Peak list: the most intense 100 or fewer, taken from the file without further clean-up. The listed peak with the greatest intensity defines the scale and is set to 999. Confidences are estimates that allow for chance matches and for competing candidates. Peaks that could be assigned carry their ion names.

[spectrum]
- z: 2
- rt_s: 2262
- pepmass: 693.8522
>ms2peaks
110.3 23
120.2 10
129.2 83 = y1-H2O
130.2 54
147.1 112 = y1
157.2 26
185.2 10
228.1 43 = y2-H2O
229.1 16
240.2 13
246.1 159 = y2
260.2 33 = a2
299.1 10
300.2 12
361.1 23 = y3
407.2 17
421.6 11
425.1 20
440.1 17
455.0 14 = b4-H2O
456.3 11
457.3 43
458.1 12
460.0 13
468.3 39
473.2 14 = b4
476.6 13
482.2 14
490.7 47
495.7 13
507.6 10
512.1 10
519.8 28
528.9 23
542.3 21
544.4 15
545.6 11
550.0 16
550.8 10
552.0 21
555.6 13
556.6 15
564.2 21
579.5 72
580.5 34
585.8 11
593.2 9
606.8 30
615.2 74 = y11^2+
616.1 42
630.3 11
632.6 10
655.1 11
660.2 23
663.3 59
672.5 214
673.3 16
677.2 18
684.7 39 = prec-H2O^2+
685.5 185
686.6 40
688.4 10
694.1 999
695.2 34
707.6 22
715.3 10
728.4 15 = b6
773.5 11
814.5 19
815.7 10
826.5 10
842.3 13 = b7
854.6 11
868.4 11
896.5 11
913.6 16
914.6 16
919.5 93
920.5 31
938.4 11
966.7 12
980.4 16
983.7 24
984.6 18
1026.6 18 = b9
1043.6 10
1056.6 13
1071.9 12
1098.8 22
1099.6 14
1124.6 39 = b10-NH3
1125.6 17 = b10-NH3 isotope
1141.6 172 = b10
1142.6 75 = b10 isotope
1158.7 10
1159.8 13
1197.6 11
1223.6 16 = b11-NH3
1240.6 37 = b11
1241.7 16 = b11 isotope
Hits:
* (carb)-DEQGRVNALDVK: toss-up

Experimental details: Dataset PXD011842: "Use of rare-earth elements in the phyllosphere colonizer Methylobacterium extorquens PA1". The sample derives from Methylorubrum extorquens PA1. Experimental condition: strain: PA1; material: bacterial cells. Protein digestion was performed with trypsin. The instrument was Orbitrap Fusion, and the fragmentation method was HCD. Fragments were measured at unit resolution, so match them within 0.5 m/z.